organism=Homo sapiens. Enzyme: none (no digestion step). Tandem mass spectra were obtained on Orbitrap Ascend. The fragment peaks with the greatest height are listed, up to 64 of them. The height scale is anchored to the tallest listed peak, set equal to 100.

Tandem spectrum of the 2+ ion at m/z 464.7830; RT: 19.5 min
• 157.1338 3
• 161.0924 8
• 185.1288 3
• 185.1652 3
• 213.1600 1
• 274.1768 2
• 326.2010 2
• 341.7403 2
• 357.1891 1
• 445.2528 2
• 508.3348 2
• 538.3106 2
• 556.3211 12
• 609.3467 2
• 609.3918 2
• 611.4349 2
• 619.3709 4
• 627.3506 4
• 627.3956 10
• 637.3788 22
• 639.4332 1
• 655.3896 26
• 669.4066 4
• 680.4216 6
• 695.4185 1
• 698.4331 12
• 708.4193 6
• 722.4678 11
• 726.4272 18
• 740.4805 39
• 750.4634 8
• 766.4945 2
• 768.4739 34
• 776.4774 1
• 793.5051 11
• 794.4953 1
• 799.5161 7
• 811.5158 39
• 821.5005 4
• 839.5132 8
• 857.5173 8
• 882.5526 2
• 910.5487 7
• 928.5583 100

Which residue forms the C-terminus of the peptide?
A (alanine).

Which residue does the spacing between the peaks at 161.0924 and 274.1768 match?
gap=113.0844; residue=leucine or isoleucine (L/I); residue mass=113.0841

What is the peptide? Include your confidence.
#1 EARAKVIAA: 0.85
#2 EARAKVLAA: 0.10

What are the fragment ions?
y2 +AA: 161.0924
y3 +I: 274.1768
y8: 799.5161
b3 +EAR: 357.1891
b5 +AK: 556.3211
b6 +V: 655.3896
b7 +I: 768.4739
b8 +A: 839.5132
b5-H2O: 538.3106
b6-H2O: 637.3788
b7-H2O: 750.4634
b8-H2O: 821.5005
a6: 627.3956
a7: 740.4805
a8: 811.5158
prec: 928.5583

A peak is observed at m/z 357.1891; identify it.
The ion b3 accounts for m/z 357.1891: the first 3 residues (EAR), charge 1+.

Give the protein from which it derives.
Stomatin (STOM, P27105), residues 216 to 224; number of other genes with the same peptide: 1.

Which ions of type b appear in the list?
b3, b5, b6, b7 and b8.